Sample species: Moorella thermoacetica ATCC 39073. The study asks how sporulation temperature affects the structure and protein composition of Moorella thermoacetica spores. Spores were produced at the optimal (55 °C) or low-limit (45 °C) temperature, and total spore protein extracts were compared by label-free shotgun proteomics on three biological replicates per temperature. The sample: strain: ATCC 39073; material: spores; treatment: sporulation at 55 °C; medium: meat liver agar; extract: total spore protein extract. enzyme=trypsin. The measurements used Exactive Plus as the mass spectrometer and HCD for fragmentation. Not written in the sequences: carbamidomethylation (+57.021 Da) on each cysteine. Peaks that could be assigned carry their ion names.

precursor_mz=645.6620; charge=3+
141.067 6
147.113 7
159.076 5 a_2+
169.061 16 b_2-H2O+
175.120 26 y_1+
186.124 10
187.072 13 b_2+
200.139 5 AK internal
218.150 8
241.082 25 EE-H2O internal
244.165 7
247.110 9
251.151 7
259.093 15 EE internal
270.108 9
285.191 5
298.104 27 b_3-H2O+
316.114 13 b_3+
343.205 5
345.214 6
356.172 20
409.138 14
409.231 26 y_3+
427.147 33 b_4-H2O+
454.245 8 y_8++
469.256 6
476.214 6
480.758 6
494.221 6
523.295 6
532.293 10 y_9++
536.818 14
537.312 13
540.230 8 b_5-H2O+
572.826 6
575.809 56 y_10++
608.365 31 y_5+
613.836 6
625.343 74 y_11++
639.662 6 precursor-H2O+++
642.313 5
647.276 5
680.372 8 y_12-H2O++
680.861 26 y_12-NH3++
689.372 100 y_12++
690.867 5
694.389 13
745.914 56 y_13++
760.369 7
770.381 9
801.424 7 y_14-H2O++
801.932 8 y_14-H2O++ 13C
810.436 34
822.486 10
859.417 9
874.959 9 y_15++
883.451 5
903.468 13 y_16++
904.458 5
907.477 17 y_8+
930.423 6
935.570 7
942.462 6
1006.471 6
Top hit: EGEELQVSRPSDAKPHR (very high)
Precursor mass error: +1.8 ppm
Explained intensity: 67%
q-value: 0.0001
Source protein: Large ribosomal subunit protein uL6 (rplF, Q2RFR2)
Neutral mass: 1933.964 Da
Further peaks fit a co-eluting peptide: FAHLKPEHIAK [z=2] - 147.11: y_1+, 218.15: y_2+, 356.17: b_3+, 469.26: b_4+, 694.39: y_6+, 822.49: y_7+, 935.57: y_8+